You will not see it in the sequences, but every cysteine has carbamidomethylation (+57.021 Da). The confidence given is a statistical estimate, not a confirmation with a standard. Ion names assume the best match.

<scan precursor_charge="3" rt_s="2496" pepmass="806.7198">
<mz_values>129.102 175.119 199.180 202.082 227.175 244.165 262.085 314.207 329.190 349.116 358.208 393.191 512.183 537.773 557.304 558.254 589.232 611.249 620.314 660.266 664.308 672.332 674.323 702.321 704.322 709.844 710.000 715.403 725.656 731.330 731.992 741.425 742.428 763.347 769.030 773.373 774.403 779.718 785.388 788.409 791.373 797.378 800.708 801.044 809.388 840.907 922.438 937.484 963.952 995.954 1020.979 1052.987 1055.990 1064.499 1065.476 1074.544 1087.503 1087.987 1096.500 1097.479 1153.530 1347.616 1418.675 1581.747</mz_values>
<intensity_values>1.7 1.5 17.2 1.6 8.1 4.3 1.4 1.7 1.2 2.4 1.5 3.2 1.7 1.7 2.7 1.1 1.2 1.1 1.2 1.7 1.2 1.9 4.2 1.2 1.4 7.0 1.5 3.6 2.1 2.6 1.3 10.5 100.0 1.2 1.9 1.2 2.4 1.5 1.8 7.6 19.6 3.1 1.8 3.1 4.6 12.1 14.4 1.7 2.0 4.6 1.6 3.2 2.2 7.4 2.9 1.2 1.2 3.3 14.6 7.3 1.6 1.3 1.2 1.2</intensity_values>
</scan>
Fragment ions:
y2 +PK: 244.165
y3 +N: 358.208
y5 +AQ: 557.304
y6 +D: 672.332
y7 +H: 809.388
y8 +K: 937.484
y9 +H: 1074.544
y9++: 537.773
y12++ +GSE: 674.323
y13 +A: 1418.675
y13++: 709.844
y14 +Y: 1581.747
y14++: 791.373
y15++ +V: 840.907
y16++ +Y: 922.438
y17++ +M[Oxidation]: 995.954
y18+++ +N: 702.321
y19++ +S: 1096.500
y19+++: 731.330
y20+++ +L: 769.030
b2 +LL: 227.175
b3 +S: 314.207
y1-H2O: 129.102
y17-CH4SO++: 963.952
y19-CH4SO++: 1064.499
b5-NH3: 558.254
a2: 199.180
p-CH4SO+++: 785.388
p-NH3+++: 801.044
int. SN: 202.082
int. NM[Oxidation]: 262.085
int. SNM[Oxidation]: 349.116
int. SNM[Oxidation]Y: 512.183
Peptide call: LLSNM[Oxidation]YVYAGSEHKHDAQNPK - 99%
Explained intensity: 47%; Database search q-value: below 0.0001; Observed mass: 2417.138 Da

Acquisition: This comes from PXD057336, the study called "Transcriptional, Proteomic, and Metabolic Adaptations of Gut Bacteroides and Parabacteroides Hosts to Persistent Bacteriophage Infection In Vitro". Proteins were cut into peptides with trypsin. Instrument: Orbitrap Exploris 480; fragmentation: HCD.